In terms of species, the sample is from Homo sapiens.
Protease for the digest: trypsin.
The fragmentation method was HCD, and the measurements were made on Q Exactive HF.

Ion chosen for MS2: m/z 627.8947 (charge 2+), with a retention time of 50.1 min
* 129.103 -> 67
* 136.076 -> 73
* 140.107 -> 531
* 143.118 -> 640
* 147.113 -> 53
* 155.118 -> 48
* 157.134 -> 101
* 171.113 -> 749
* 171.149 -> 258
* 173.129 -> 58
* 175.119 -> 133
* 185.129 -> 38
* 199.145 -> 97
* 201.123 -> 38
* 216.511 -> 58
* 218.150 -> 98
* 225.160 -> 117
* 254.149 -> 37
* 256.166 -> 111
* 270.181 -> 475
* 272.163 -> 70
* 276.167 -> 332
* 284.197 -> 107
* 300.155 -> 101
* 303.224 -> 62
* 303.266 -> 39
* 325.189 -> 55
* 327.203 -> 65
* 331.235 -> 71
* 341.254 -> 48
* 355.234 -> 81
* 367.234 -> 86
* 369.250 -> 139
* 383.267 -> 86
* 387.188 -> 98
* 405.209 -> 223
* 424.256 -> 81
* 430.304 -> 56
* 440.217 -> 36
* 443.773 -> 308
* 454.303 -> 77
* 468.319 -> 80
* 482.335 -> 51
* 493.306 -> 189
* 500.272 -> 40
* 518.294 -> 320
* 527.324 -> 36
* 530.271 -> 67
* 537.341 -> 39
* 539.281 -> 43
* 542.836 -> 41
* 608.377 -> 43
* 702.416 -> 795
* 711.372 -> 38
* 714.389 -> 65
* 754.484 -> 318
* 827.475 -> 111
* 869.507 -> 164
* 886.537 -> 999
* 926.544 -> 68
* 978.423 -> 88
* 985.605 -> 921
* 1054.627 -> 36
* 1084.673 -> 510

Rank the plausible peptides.
AVVVK(+56.03)K(+56.03)IETR, strong

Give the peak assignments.
143.118 → a2
171.113 → b2
171.149 → int VV-28
175.119 → y1
199.145 → int VV
270.181 → b3
276.167 → y2
284.197 → int VK(+56.03)
341.254 → a4
369.250 → b4
383.267 → int VVK(+56.03)
405.209 → y3
443.773 → y6^2
468.319 → int VK(+56.03)K(+56.03)
482.335 → int K(+56.03)K(+56.03)I
493.306 → y7^2
518.294 → y4
542.836 → y8^2
702.416 → y5
869.507 → y6-17
886.537 → y6
985.605 → y7
1084.673 → y8

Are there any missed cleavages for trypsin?
No site was missed.